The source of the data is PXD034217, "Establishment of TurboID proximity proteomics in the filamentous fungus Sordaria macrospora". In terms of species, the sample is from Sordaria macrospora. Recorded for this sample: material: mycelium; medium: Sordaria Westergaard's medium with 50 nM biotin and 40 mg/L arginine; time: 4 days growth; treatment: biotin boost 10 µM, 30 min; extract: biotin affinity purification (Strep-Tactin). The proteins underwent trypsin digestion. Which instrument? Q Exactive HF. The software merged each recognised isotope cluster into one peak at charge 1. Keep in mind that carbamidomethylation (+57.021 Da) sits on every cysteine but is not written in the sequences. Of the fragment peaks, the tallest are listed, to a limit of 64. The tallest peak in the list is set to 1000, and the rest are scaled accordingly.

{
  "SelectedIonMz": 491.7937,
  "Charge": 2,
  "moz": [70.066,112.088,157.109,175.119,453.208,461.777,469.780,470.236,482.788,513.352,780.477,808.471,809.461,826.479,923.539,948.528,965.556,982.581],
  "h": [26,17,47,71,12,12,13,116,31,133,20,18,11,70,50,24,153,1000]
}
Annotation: P immonium (70.07), R-NH3 immonium (112.09), y1-H2O (157.11), y1 (175.12), b4-NH3 (453.21), b4 (470.24), precursor-H2O++ (482.79), y4 (513.35), a7 (780.48), b7 (808.47), y7-NH3 (809.46), y7 (826.48), precursor (982.58)
What it could be:
  RPTDKPLR, probability 90%
Modified residues: none
Bond coverage: 3 of 7
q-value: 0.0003
Taxon: Sordaria macrospora
Measured neutral mass: 981.573 Da
Stretches of unproven order: P2-D4, K5-L7